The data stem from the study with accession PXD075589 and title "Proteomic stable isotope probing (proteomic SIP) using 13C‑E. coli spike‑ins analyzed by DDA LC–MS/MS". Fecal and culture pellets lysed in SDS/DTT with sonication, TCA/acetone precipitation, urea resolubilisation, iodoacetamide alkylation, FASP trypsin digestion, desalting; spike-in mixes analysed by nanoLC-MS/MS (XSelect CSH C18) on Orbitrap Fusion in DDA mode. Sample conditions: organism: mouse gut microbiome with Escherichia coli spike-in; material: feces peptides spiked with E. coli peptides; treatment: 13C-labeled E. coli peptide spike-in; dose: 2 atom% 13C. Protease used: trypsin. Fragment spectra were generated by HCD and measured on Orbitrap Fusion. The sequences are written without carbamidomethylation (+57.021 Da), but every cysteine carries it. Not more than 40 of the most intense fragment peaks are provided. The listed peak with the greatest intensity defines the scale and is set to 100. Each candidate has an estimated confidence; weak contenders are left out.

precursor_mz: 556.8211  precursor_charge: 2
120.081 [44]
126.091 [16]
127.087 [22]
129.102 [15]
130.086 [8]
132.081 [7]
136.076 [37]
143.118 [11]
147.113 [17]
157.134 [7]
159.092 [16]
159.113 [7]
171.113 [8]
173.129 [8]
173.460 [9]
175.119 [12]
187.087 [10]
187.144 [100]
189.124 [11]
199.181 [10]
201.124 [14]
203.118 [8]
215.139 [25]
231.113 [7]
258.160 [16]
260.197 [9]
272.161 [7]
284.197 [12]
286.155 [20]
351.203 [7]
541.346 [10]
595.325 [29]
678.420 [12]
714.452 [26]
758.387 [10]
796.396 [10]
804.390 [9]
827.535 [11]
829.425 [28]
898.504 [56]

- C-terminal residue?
  K = lysine.

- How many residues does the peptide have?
  Number of residues: 10.

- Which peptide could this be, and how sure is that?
  TLGYFASLIK (prob. 99%)

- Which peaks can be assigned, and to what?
  imm(F)	120.08
y1-H2O	129.10
y1-NH3	130.09
imm(Y)	136.08
int(LG-CO)	143.12
y1	147.11
int(LG)	171.11
int(SL-CO)	173.13
a2	187.14
int(SL)	201.12
b2	215.14
y2	260.20
b3	272.16
y6	678.42
y8	898.50

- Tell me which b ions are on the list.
  b2 and b3.